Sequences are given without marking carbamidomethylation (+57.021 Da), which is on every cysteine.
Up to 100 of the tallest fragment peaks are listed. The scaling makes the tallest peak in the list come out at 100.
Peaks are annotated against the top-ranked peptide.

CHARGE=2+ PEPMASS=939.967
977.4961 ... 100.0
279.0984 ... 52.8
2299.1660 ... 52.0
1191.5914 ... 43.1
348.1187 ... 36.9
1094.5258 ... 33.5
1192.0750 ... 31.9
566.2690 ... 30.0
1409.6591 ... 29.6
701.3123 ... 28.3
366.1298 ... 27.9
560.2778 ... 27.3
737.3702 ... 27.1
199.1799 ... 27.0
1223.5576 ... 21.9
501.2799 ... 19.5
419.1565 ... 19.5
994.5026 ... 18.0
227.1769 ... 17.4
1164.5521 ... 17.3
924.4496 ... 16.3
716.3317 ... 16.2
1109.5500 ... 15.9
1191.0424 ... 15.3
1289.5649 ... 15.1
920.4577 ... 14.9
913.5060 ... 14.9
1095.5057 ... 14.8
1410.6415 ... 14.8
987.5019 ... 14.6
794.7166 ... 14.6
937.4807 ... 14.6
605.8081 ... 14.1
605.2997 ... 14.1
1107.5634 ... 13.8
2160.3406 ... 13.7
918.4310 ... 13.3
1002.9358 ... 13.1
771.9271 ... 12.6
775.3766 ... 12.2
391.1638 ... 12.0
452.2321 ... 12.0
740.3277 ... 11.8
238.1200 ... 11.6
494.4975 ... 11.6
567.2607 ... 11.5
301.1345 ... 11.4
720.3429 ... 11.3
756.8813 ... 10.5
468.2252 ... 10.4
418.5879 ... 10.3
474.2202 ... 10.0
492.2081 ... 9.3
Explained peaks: a2+ (199.1799), b2+ (227.1769), y8+ (920.4577), y10+ (1094.5258), y11+ (1223.5576), y12+ (1409.6591)
Proposed sequence: LIATAWESSAVEAM(+15.99)VER (prob. 0.90)
Molecular formula: C81H131N21O28S; Matched intensity: 13%; Source protein: DNA gyrase subunit A (gyrA, P48372); Observed mass: 1877.919 Da

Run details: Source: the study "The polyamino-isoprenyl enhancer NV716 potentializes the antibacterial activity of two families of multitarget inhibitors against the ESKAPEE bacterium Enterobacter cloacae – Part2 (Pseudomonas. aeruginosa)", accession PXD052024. The sample originates from Pseudomonas aeruginosa BWHPSA046. Recorded for this sample: strain: PAO1; material: total cell lysate; extract: streptavidin enrichment of desthiobiotin-clicked proteins. The proteins had been digested by trypsin. Acquisition was done on Q Exactive Plus. Processing: isotope clusters collapsed and converted to charge 1; other peaks left as measured.